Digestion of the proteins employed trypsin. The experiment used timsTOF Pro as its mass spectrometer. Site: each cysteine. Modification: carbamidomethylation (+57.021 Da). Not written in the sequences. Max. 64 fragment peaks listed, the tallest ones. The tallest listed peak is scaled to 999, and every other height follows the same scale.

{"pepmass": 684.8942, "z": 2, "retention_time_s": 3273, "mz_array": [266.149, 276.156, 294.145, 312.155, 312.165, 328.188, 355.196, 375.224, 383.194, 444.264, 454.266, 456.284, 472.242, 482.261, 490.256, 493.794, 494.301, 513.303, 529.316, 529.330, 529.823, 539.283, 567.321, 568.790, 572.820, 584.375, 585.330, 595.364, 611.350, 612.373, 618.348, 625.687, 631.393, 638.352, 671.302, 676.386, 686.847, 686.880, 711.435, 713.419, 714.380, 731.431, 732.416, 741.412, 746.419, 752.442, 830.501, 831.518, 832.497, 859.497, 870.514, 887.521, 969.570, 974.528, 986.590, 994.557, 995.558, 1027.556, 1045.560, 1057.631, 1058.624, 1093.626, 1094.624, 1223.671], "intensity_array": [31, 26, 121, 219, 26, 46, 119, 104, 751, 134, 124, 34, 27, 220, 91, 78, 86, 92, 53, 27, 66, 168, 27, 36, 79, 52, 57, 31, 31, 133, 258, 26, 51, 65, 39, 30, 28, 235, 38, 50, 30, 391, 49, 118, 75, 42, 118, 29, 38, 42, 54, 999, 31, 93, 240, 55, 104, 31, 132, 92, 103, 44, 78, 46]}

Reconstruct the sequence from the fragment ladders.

The neutral mass is 1367.774 Da for the 2+ precursor at m/z 684.8942.

y ladder, starting at 19.018 for water plus a proton, read from the C-terminus:
y2 276.156: +257.138 = a gap consistent with E + K, or R + T
y3 375.224: +99.068 = V
y4 490.256: +115.032 = D
y5 618.348: +128.092 = K
y6 731.431: +113.083 = L/I
y7 830.501: +99.070 = V
y8 887.521: +57.020 = G
y9 986.590: +99.069 = V
y10 1057.631: +71.041 = A
Step from the final y ion to the whole peptide (MH+): 311.15 = an unresolved gap

b ladder, read from the N-terminal end, beginning with a proton (1.007):
b ion 312.155: +311.148 = an unresolved gap
b ion 383.194: +71.039 = A
b ion 482.261: +99.067 = V
b ion 539.283: +57.022 = G
b ion 638.352: +99.069 = V
b ion 994.557: +356.205 = an unresolved gap
b ion 1093.626: +99.069 = V
How far from the last b ion to MH+ minus water? 257.14 = a gap consistent with E + K, or R + T

Reading, N- to C-terminus: {311.148}AVGVLKDV{257.138} (unresolved stretches are given as masses). L = Leu or Ile.

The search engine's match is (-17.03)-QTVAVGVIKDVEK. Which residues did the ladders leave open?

- (-17.03)-QTV: calculated 311.148, observed 311.148
- EK: calculated 257.138, observed 257.138
The peptide's calculated mass is 1367.766 Da.

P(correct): 99%
Annotation:
887.521,y8
383.194,b4
731.431,y6
618.348,y5
986.590,y9
482.261,b5
312.155,b3
539.283,b6
444.264,y8++
454.266,a5
294.145,b3-H2O
355.196,a4
830.501,y7
375.224,y3
1057.631,y10
490.256,y4
493.794,y9++
529.823,y10++ iso1
638.352,b7
994.557,b10
529.316,y10++
713.419,y6-H2O
1093.626,b11
456.284,internal VIKD
969.570,y9-NH3
472.242,y4-H2O
276.156,y2